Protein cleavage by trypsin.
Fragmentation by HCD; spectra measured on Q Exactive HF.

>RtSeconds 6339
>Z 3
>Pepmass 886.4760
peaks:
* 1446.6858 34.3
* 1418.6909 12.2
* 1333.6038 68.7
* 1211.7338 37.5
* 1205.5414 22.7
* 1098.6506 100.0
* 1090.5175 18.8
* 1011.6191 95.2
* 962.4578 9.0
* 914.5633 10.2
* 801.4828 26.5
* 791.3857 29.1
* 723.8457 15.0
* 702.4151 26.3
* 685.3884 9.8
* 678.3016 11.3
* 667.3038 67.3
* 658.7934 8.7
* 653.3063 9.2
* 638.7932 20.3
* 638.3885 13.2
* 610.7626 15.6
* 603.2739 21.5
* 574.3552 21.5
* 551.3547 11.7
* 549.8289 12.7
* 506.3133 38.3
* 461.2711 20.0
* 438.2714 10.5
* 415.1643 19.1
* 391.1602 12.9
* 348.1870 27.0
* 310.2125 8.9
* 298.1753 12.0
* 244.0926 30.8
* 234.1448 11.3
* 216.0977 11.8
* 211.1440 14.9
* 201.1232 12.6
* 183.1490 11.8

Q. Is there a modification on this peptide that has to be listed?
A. Negative.

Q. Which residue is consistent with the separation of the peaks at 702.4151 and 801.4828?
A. That is a gap of 99.0677, so it matches valine (V) (residue mass 99.0684).

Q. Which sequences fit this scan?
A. NEFMRIPCVDAGLISPLVQLLNSK, secure

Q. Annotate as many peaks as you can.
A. 1098.6506 -> y10, 1011.6191 -> y9, 1333.6038 -> b12, 667.3038 -> b12 2+, 506.3133 -> y9 2+, 1211.7338 -> y11, 1446.6858 -> b13, 244.0926 -> b2, 791.3857 -> b6, 348.1870 -> y3, 801.4828 -> y7, 702.4151 -> y6, 1205.5414 -> b10, 574.3552 -> y5, 603.2739 -> b10 2+, 638.7932 -> b11 2+, 461.2711 -> y4, 415.1643 -> internal PCVD, 1090.5175 -> b9, 723.8457 -> b13 2+, 211.1440 -> internal IP, 391.1602 -> b3, 549.8289 -> y10 2+, 201.1232 -> internal IS, 1418.6909 -> a13, 298.1753 -> internal ISP, 183.1490 -> internal IP-CO, 216.0977 -> a2, 551.3547 -> internal PLVQL, 678.3016 -> b5, 234.1448 -> y2, 438.2714 -> internal PLVQ, 914.5633 -> y8, 685.3884 -> y6-NH3, 310.2125 -> internal PLV, 658.7934 -> b12-NH3 2+